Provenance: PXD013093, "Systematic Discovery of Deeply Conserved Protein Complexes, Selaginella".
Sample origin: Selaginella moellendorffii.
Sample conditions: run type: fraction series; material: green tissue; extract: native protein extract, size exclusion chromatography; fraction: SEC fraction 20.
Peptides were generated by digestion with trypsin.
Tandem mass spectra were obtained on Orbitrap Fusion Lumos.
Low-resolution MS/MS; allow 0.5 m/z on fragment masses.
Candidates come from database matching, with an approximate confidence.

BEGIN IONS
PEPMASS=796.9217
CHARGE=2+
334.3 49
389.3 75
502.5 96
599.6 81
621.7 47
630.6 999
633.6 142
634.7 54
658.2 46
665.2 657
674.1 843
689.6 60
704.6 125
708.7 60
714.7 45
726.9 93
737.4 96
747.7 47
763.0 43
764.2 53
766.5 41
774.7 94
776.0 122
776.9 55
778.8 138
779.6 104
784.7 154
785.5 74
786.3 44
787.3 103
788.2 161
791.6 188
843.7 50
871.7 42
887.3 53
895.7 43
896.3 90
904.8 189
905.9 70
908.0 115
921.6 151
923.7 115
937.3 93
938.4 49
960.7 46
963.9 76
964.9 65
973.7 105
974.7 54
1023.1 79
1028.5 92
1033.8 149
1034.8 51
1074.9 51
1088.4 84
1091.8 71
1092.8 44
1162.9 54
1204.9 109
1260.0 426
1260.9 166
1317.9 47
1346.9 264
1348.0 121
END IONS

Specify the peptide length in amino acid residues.
14 residues.

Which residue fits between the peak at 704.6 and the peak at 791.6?
Gap: 87.0 | Match: serine (S) | Residue mass: 87.0

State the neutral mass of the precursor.
M = (m/z − 1.00728) × 2 = 1591.829 Da.

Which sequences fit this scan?
VFSPEEISAMILTR
Estimated probability: 99%

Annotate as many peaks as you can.
389.3 -> y3, 502.5 -> y4, 633.6 -> y5, 704.6 -> y6, 791.6 -> y7, 904.8 -> y8, 1033.8 -> y9, 1162.9 -> y10, 1260.0 -> y11, 630.6 -> y11^2, 1346.9 -> y12, 674.1 -> y12^2, 747.7 -> y13^2, 334.3 -> b3, 689.6 -> b6, 960.7 -> b9, 1091.8 -> b10, 1204.9 -> b11, 1317.9 -> b12, 774.7 -> y7-17, 665.2 -> y12-18^2, 784.7 -> b7-18, 871.7 -> b8-18, 788.2 -> precursor-18^2, 634.7 -> y5 isotope, 785.5 -> b7-18 isotope, 905.9 -> y8 isotope, 1034.8 -> y9 isotope, 1092.8 -> b10 isotope, 1260.9 -> y11 isotope, 1348.0 -> y12 isotope

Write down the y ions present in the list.
y3, y4, y5, y6, y7, y8, y9, y10, y11, y12 and y13.

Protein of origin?
Uncharacterized protein (SELMODRAFT_444846, D8SDD9), residues 138 to 151; number of other genes with the same peptide: 1.

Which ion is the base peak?
m/z 630.6, ion y11^2, the last 11 residues (PEEISAMILTR), charge 2+.